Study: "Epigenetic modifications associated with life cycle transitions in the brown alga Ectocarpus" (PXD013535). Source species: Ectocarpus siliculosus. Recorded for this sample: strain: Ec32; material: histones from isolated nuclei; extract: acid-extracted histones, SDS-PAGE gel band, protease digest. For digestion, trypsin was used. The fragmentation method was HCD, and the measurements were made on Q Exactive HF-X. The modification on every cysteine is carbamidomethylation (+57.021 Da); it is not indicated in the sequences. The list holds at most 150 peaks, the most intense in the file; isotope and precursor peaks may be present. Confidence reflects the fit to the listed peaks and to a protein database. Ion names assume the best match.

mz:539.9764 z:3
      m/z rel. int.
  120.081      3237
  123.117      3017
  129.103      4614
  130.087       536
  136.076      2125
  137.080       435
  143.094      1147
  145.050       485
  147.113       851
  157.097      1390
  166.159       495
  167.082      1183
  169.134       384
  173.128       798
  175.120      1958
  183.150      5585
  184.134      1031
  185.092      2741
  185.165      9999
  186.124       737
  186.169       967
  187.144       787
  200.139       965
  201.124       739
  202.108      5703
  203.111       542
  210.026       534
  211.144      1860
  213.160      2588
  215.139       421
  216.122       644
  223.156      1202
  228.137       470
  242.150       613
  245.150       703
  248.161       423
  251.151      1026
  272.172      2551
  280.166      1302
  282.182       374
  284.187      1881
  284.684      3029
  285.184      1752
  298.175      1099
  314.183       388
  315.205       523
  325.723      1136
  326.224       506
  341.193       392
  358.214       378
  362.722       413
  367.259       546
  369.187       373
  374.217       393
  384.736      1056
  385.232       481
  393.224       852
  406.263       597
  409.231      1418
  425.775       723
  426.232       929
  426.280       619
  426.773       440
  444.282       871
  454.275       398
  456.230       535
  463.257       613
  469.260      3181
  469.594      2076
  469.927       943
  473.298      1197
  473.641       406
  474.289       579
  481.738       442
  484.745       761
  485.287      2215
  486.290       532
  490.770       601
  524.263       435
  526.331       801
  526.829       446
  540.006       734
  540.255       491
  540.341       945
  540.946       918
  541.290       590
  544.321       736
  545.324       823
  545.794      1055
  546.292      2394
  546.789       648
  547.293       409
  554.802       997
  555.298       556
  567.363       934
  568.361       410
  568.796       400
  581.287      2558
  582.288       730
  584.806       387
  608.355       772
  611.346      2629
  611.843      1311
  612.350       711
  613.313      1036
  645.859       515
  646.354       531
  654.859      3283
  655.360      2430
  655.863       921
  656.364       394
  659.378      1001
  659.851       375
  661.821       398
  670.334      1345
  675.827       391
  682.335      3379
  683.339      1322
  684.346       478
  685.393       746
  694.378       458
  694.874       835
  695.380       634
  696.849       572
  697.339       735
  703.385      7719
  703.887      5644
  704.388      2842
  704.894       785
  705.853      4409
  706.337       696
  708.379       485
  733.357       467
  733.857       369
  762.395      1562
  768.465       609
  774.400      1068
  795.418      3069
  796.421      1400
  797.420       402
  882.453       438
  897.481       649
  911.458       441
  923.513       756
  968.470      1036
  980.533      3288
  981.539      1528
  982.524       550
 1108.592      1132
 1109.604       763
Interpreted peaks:
  175.120 y1
  393.224 y3
  524.263 y4
  581.287 y5
  682.335 y6
  795.418 y7
  923.513 y8
  980.533 y9
  490.770 y9²⁺
  1108.592 y10
  554.802 y10²⁺
  611.346 y11²⁺
  654.859 y12²⁺
  703.385 y13²⁺
  469.260 y13³⁺
  213.160 b2
  545.794 y10-H2O²⁺
  546.292 y10-NH3²⁺
  645.859 y12-H2O²⁺
  694.378 y13-H2O²⁺
  694.874 y13-NH3²⁺
  185.165 a2
  280.166 internal-IPS-H2O
  298.175 internal-IPS
  314.183 internal-QGK
  426.232 internal-PSLQ
  120.081 imm(F)
  186.169 a2 M+1
  469.594 y13³⁺ M+1
  469.927 y13³⁺ M+2
  546.789 y10-NH3²⁺ M+1
  547.293 y10-NH3²⁺ M+2
  582.288 y5 M+1
  611.843 y11²⁺ M+1
  612.350 y11²⁺ M+2
  655.360 y12²⁺ M+1
  655.863 y12²⁺ M+2
  656.364 y12²⁺ M+3
  683.339 y6 M+1
  684.346 y6 M+2
  695.380 y13-NH3²⁺ M+1
  703.887 y13²⁺ M+1
  704.388 y13²⁺ M+2
  704.894 y13²⁺ M+3
  796.421 y7 M+1
  797.420 y7 M+2
  981.539 y9 M+1
  1109.604 y10 M+1
Top hit: VIPSLQGKLTGMAFR, probability 99%
Formula: C73H124N20O19S
Theoretical neutral mass: 1616.9072 Da
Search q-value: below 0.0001
Protein's organism: Ectocarpus siliculosus